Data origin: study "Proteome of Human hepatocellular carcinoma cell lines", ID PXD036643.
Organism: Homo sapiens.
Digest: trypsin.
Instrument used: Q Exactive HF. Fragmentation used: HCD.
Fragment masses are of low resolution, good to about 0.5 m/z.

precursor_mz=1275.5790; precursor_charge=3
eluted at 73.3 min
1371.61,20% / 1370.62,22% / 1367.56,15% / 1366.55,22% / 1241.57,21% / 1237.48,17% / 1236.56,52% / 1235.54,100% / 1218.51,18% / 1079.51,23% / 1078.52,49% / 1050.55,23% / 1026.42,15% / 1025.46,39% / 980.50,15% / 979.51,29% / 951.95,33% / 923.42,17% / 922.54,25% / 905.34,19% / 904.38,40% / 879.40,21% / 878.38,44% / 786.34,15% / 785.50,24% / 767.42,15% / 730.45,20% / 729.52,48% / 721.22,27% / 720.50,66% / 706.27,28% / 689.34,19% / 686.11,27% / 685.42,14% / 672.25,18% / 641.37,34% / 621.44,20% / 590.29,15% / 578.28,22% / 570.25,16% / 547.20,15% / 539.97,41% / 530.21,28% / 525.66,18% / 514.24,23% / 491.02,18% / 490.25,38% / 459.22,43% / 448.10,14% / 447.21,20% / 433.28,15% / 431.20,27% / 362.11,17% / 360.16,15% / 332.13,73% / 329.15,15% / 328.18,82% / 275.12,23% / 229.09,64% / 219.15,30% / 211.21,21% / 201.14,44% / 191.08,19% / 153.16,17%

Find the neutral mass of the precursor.
3823.715 Da, i.e. (m/z − 1.00728) × 3.

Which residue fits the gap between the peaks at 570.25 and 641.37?
Delta = 71.12; match: alanine (A) (residue mass 71.04).

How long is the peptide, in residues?
35 residues long.

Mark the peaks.
m/z 447.21: y4
m/z 578.28: y5 +M
m/z 706.27: y6 +Q
m/z 878.38: y8 +GD
m/z 1025.46: y9 +F
m/z 1235.54: y11 +PL
m/z 1366.55: y12 +M
m/z 219.15: b2 +AF
m/z 433.28: b4 +IT
m/z 570.25: b5 +H
m/z 641.37: b6 +A
m/z 785.50: b8 +GS
m/z 922.54: b9 +H
m/z 979.51: b10 +G
m/z 490.25: b10++
m/z 1078.52: b11 +V
m/z 539.97: b11++
m/z 1241.57: b12 +Y
m/z 621.44: b12++
m/z 1370.62: b13 +E
m/z 686.11: b13++
m/z 729.52: b14++ +S
m/z 689.34: y6-NH3
m/z 1218.51: y11-NH3
m/z 767.42: b8-H2O
m/z 191.08: a2
m/z 1050.55: a11
m/z 201.14: b2-H2O or y2-NH3
m/z 332.13: y3 or b3
m/z 786.34: b8 isotope
m/z 879.40: y8 isotope
m/z 923.42: b9 isotope
m/z 980.50: b10 isotope
m/z 1026.42: y9 isotope
m/z 1079.51: b11 isotope
m/z 1236.56: y11 isotope
m/z 1367.56: y12 isotope
m/z 1371.61: b13 isotope

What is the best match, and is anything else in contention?
AFITHAGSHGVYESIC(+57.02)NGVPMVMMPLFGDQMDNAK (0.99)

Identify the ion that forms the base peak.
The peak at m/z 1235.54 is assigned to y11, which represents the last 11 residues (PLFGDQMDNAK), charge 1+.

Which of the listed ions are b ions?
b2, b4, b5, b6, b8, b9, b10, b11, b12, b13 and b14.